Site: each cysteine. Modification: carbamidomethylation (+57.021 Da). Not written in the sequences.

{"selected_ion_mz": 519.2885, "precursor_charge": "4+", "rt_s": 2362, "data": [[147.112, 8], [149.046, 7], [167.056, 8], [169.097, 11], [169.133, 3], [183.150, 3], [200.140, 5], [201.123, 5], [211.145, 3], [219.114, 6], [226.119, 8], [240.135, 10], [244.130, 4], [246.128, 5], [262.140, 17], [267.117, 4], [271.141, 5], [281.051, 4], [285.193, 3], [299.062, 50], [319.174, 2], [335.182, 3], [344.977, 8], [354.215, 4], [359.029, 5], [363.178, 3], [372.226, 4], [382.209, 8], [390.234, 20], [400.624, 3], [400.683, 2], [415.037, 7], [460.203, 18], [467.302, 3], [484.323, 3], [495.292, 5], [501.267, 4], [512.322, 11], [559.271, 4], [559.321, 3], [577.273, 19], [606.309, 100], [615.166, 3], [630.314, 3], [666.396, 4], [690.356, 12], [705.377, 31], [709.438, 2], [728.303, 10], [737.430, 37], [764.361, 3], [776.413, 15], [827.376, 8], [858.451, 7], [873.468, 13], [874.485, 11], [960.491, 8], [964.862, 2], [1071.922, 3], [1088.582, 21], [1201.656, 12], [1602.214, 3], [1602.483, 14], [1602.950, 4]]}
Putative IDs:
  KGVNLPGAHVDLPAVSEKDK - 0.99
Modified residues: none | Precursor mass error: +1.5 ppm | Share of listed intensity explained: 64% | Bonds covered: 13 of 19 | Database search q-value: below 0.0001 | Source protein: Pyruvate kinase (A0A3Q0KH21) | Position in protein: 219-238 | Organism: Schistosoma mansoni | Precursor neutral mass: 2073.125 Da
Peak identities: 147.11 is y1; 169.10 is b2-NH3; 183.15 is int LP-CO; 211.15 is int LP; 226.12 is int PGA; 244.13 is y2-H2O; 262.14 is y2; 271.14 is int GVN; 285.19 is b3; 363.18 is int PGAH; 372.23 is y3-H2O; 382.21 is b4-NH3; 390.23 is y3; 460.20 is int SEKD; 484.32 is a5; 495.29 is b5-NH3; 501.27 is y4-H2O; 512.32 is b5; 577.27 is int PGAHVD; 606.31 is y5; 666.40 is b7; 705.38 is y6; 709.44 is a8; 737.43 is b8; 776.41 is y7; 873.47 is y8; 874.49 is b9; 1088.58 is b11; 1201.66 is b12

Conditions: In terms of species, the sample is from Schistosoma mansoni. Recorded for this sample: material: esophageal fragment; time: adult, 45 days after mouse infection. The proteins had been digested by trypsin.